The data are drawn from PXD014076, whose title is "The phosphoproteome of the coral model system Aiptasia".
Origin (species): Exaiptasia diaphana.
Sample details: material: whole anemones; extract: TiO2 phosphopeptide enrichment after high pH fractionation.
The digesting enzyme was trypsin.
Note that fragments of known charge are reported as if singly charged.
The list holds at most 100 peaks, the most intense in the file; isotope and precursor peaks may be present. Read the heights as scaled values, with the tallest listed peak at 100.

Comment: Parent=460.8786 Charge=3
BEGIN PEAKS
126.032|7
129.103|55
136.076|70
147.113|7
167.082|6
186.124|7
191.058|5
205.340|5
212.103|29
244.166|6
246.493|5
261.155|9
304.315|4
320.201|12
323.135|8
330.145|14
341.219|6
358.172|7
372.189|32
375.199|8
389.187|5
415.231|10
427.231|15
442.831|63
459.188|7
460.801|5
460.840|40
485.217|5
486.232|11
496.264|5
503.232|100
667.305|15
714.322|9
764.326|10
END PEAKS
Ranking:
* KGEGMPNYENNK | firm
Mods: none
Chemical formula: C57H89N17O21S
Intensity explained: 62%
Bonds covered: 7 of 11
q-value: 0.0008
Order not shown by the fragments: K1-G2, E3-G4, P6-N7, Y8-E9
Labelled peaks: b5 (503.232), Y immonium (136.076), y1-H2O (129.103), b4 (372.189), internal PN (212.103), y5 (667.305), y4-H2O (486.232), y6-NH3 (764.326), y2 (261.155), b7 (714.322), y3 (375.199), y1 (147.113), b2 (186.124), y3-NH3 (358.172), b5-H2O (485.217)